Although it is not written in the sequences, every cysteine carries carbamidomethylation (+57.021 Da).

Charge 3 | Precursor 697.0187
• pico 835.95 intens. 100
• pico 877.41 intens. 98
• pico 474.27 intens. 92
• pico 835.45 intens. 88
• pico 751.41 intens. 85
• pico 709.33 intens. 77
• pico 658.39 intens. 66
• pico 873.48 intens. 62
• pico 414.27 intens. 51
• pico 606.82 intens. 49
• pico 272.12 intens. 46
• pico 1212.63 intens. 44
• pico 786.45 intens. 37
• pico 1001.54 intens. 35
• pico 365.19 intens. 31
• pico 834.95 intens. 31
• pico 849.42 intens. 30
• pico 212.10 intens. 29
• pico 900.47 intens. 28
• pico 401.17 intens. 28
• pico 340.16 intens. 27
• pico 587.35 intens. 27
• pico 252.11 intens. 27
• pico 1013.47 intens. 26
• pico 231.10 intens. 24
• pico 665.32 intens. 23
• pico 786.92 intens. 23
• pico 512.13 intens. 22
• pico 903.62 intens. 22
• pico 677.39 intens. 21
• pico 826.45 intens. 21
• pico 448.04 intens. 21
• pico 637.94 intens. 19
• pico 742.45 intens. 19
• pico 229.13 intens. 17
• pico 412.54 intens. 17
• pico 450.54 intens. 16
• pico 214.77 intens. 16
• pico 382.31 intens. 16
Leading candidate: HNISQEPAPNQSQALPTTR
Probability correct: 99%
Molecular formula: C87H141N29O31
Calculated monoisotopic mass: 2088.0348 Da
Mass error: -0.3 ppm
Share of listed intensity explained: 48%
From protein: Holocytochrome c-type synthase (CTHT_0046440, G0S9M6)
Neutral mass: 2088.034 Da
Cleavage: one end was not made by the enzyme
Peaks accounted for:
474.27 y4+
587.35 y5+
658.39 y6+
786.45 y7+
873.48 y8+
1001.54 y9+
1212.63 y11+
606.82 y11++
252.11 b2+
365.19 b3+
709.33 b6+
877.41 b8+
849.42 a8+
212.10 internal-PN
340.16 internal-PNQ

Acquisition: Taxon: Thermochaetoides thermophila. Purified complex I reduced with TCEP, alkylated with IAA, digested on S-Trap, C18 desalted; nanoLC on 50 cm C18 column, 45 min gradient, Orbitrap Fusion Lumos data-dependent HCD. Conditions of this sample: material: purified mitochondrial complex I. The digestion used trypsin. Peptides were fragmented with HCD and the spectra were recorded on Orbitrap Fusion Lumos.